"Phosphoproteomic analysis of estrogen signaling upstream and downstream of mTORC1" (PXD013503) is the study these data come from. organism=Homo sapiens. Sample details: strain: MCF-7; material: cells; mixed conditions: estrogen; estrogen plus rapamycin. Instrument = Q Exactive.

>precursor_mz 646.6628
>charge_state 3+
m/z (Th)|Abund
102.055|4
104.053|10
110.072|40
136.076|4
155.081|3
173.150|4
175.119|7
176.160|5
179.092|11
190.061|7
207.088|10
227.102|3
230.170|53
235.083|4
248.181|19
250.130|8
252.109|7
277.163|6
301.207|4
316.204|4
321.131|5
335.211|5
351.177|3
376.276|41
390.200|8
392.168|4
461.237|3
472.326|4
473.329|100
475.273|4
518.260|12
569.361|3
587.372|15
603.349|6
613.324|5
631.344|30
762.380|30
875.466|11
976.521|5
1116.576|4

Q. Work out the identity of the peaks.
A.
104.053: M immonium
110.072: H immonium
230.170: tag ion
252.109: int. HN
376.276: y1
390.200: b1
461.237: b2
473.329: y2
518.260: b3
569.361: y3-18
587.372: y3
603.349: a4
631.344: b4
762.380: b5
875.466: b6
976.521: b7
1116.576: b9-98

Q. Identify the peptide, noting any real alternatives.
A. [TMT6plex]-C[Carbamidomethyl]AGIMITAS[Phospho]HNPK[TMT6plex]
Confidence: 95%
Next best: [TMT6plex]-C[Carbamidomethyl]AGIMIT[Phospho]ASHNPK[TMT6plex] (prob. 5%)
Localization is not certain.

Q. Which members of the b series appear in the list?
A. b1, b2, b3, b4, b5, b6 and b7.

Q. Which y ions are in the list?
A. y1, y2 and y3.

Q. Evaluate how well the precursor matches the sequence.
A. Theory gives m/z 646.6629; the error is then -0.2 ppm.

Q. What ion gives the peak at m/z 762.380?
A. At m/z 762.380: b5, corresponding to the first 5 residues (CAGIM), charge 1+.